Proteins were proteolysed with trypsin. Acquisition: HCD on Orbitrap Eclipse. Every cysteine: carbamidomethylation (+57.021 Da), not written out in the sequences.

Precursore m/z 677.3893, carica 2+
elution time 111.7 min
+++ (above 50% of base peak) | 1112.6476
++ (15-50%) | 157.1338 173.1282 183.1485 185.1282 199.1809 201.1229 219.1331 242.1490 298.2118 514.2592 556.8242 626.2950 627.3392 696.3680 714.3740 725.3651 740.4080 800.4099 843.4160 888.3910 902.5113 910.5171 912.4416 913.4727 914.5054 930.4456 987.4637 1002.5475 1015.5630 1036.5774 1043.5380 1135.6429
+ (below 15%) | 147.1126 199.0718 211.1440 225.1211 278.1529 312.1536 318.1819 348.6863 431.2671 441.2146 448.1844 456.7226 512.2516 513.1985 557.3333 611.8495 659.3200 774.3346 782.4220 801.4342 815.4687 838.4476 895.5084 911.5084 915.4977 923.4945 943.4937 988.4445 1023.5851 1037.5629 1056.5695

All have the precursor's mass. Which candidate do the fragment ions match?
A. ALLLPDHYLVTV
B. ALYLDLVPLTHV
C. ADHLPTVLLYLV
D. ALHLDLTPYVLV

A, namely ALLLPDHYLVTV.

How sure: 99%
Peak annotations: 157.1338: a_2; 185.1282: b_2; 201.1229: y_2-18; 219.1331: y_2; 298.2118: b_3; 923.4945: b_8; 943.4937: y_8; 1036.5774: b_9; 1056.5695: y_9; 1135.6429: b_10